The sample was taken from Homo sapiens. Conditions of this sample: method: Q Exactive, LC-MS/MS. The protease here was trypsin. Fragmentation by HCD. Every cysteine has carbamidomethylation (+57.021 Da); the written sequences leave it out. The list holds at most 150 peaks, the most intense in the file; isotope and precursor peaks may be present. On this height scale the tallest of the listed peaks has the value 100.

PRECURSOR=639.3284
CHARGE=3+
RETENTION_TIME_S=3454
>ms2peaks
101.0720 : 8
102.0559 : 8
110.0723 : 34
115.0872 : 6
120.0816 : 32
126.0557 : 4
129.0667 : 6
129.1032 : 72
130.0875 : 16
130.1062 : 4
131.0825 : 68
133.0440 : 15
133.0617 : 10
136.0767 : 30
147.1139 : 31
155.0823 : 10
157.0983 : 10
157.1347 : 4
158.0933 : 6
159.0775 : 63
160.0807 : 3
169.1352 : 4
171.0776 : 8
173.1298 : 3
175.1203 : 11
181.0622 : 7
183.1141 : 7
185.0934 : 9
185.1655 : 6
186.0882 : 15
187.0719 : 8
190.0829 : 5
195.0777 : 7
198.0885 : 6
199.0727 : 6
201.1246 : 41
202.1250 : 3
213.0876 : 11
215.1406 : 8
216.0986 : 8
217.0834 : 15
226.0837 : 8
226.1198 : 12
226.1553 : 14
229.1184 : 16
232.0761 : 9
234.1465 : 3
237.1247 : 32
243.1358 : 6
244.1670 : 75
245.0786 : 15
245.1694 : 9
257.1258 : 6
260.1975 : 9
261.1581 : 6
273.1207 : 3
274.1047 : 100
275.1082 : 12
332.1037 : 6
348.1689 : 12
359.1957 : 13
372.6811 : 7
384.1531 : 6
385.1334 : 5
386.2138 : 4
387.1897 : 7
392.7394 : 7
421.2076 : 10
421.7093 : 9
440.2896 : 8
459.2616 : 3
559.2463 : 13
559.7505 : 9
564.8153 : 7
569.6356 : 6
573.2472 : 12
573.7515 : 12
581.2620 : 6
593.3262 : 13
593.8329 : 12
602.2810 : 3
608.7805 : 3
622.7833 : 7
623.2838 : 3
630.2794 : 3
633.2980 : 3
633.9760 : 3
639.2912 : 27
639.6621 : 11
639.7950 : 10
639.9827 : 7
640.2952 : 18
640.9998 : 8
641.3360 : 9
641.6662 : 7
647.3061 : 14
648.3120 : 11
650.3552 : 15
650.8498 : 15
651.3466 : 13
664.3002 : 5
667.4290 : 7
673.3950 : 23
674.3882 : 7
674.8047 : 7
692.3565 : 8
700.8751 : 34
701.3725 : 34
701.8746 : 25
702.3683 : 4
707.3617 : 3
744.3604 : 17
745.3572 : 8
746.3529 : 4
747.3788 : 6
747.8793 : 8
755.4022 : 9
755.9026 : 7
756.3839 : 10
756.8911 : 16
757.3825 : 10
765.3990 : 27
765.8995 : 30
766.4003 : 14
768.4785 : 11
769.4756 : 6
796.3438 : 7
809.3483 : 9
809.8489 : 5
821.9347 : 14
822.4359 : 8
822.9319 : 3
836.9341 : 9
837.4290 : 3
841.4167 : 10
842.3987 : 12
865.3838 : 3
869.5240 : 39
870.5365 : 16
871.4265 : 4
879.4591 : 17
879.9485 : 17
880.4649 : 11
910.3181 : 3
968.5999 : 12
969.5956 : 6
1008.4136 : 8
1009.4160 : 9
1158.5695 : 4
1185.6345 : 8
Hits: {"SADLQ[Deamidated]TNGCVTTARPVPK": 0.95}
Monoisotopic mass: 1914.9469 Da
Error: +8.6 ppm
Intensity explained: 52%
Cleavages seen: 14 of 17
From protein: Arsenite methyltransferase (AS3MT, Q9HBK9)
Position in protein: 24-41
Residues the ladder does not order: S1-A2, A13-R14, P15-V16
Interpreted peaks: b3 at 274.1047; y2 at 244.1670; y1-H2O at 129.1032; a2 at 131.0825; b2 at 159.0775; int(VT) at 201.1246; y8 at 869.5240; y13++ at 700.8751; y13++ isotope at 701.3725; y1 at 147.1139; y14++ isotope at 765.8995; y14++ at 765.3990; y13++ 2nd isotope at 701.8746; y16++ at 879.4591; y1-NH3 at 130.0875; y14-NH3++ at 756.8911; int(DL) at 229.1184; y12++ at 650.3552; C(cam) immonium at 133.0440; y15++ at 821.9347; y2-H2O at 226.1553; y14++ 2nd isotope at 766.4003; y11++ at 593.3262; a4 at 359.1957; b3 isotope at 275.1082; y11++ isotope at 593.8329; y9 at 968.5999; y7 at 768.4785; y14-H2O++ at 756.3839; y2 isotope at 245.1694; int(LQ[Deamidated]-CO) at 215.1406; int(AD) at 187.0719; y11 at 1185.6345; int(TN) at 216.0986; y15++ isotope at 822.4359; y13-NH3++ at 692.3565; y4 at 440.2896; y10++ at 564.8153; y6 at 667.4290; b4 at 387.1897; int(VT-H2O) at 183.1141; y9 isotope at 969.5956; int(LQ[Deamidated]) at 243.1358; y7 isotope at 769.4756; int(NGC) at 332.1037; int(TN-H2O) at 198.0885; y1-H2O isotope at 130.1062; y15++ 2nd isotope at 822.9319; b2 isotope at 160.0807; int(VT-CO) at 173.1298; int(TNG) at 273.1207